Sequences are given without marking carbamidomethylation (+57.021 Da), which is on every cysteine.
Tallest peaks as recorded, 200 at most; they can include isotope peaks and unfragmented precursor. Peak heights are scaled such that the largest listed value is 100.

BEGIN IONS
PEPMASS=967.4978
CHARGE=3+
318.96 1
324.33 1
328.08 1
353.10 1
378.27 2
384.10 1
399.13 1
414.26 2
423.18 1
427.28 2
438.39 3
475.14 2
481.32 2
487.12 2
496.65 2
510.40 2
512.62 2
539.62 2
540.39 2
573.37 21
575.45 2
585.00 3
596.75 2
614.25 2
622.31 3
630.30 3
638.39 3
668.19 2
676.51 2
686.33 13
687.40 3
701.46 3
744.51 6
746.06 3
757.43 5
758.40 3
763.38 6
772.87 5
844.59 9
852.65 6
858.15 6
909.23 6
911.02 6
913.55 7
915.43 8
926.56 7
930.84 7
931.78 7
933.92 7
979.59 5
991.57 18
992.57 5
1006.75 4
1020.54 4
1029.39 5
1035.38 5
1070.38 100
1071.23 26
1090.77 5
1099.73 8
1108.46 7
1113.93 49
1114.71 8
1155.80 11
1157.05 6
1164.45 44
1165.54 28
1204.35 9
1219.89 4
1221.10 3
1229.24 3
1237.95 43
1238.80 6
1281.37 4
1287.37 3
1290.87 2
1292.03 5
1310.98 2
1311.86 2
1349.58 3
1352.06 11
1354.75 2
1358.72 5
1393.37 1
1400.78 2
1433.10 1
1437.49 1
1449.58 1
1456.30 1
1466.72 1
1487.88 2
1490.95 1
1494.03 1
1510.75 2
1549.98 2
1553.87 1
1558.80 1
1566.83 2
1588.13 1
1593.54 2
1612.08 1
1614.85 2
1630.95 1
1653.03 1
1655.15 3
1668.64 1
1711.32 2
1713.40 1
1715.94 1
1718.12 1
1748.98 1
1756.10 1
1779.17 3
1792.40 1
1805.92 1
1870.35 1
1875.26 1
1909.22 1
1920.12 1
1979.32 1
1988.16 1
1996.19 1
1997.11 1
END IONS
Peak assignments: 427.28 (b4+) | 573.37 (y5+) | 686.33 (y6+) | 687.40 (y6+ 13C) | 744.51 (b7-H2O+) | 757.43 (y7+) | 844.59 (y8+) | 991.57 (y9+) | 992.57 (y9+ 13C) | 1029.39 (b19++) | 1070.38 (y20++) | 1113.93 (y21++) | 1114.71 (b11+) | 1155.80 (b22-H2O++ or y22-NH3++) | 1164.45 (y22++) | 1204.35 (b23-H2O++) | 1237.95 (y23++) | 1287.37 (y24++) | 1352.06 (y25++) | 1553.87 (b15+)
Shortlist:
1. VVEVFTSPSAPSRPVNELFSAIPEDGR (almost certain)
Modified residues: none; Molecular formula: C129H202N34O42; Mass error: -0.0 ppm; Explained intensity: 53%; Bonds covered: 13 of 26; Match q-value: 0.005; Protein match: Uncharacterized protein (D5086_002217, A0ACC4D150); Stretches of unproven order: P8-P11, S12-V15, N16-L18, P23-R27

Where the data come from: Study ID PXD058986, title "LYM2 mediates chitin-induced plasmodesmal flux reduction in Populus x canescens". Sampled organism(s): Populus tremula x Populus alba. Sample conditions: strain: INRA 717-1B4; material: leaf; extract: chitin bead affinity pull-down, SDS-PAGE gel slice in-gel tryptic digest. Protease for the digest: trypsin. Which instrument? LTQ Orbitrap Velos. Fragment m/z values are accurate only to about 0.5.